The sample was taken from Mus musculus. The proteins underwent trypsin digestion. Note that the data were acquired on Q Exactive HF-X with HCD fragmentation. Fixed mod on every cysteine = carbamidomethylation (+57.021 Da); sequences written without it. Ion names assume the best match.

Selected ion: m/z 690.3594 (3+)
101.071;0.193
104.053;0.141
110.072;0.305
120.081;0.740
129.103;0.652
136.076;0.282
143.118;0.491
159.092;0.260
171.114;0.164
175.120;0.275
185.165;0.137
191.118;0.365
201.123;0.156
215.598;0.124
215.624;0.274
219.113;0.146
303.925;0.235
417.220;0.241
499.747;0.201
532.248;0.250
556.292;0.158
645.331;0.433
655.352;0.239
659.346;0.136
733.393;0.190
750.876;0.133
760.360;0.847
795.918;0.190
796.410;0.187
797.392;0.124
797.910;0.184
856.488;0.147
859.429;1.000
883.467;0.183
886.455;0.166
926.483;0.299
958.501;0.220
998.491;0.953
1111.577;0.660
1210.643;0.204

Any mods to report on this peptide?
No, there is none to report.

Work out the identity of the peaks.
101.071 imm. Q, 175.120 y1, 191.118 b3-NH3^2+, 417.220 y3, 499.747 b8^2+, 532.248 y4, 556.292 b9^2+, 645.331 y5, 655.352 b5, 760.360 y6, 859.429 y7, 883.467 b7, 958.501 y8, 998.491 b8, 1111.577 b9, 1210.643 b10

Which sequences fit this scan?
RLQQELDDLVVDLDNQR (99%)

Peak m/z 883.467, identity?
m/z 883.467 corresponds to b7, i.e. the first 7 residues (RLQQELD), charge 1+.

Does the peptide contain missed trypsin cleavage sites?
Yes: after R1 (1 in all).